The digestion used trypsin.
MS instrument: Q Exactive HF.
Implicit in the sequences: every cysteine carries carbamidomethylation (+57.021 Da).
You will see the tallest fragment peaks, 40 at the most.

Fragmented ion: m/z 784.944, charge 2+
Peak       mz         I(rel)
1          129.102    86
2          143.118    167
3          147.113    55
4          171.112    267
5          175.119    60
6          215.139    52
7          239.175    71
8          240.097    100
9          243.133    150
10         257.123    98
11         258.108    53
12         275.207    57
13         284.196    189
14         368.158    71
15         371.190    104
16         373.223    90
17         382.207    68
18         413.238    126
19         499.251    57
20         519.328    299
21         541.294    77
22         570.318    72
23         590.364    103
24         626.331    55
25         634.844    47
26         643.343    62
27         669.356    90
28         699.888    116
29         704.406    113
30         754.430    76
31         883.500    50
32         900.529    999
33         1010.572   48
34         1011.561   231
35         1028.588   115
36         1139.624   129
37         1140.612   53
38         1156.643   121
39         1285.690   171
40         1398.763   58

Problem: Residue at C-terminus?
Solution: Lysine, i.e. K.

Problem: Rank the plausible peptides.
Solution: AVIEQQPVNAPFKK 0.99

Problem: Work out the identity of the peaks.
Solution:
| m/z | ion |
|---|---|
| 129.102 | y(1)-H2O |
| 143.118 | a(2) |
| 147.113 | y(1) |
| 171.112 | b(2) |
| 215.139 | internal IE-CO |
| 240.097 | internal EQ-H2O |
| 243.133 | internal IE |
| 257.123 | internal QQ |
| 258.108 | internal EQ |
| 275.207 | y(2) |
| 284.196 | b(3) |
| 371.190 | internal IEQ |
| 373.223 | internal PFK |
| 382.207 | internal PVNA |
| 413.238 | b(4) |
| 499.251 | internal IEQQ |
| 519.328 | y(4) |
| 541.294 | b(5) |
| 570.318 | y(10)-NH3^2 |
| 590.364 | y(5) |
| 626.331 | internal PVNAPF |
| 643.343 | y(11)^2 |
| 669.356 | b(6) |
| 699.888 | y(12)^2 |
| 704.406 | y(6) |
| 883.500 | y(8)-NH3 |
| 900.529 | y(8) |
| 1011.561 | y(9)-NH3 |
| 1028.588 | y(9) |
| 1139.624 | y(10)-NH3 |
| 1156.643 | y(10) |
| 1285.690 | y(11) |
| 1398.763 | y(12) |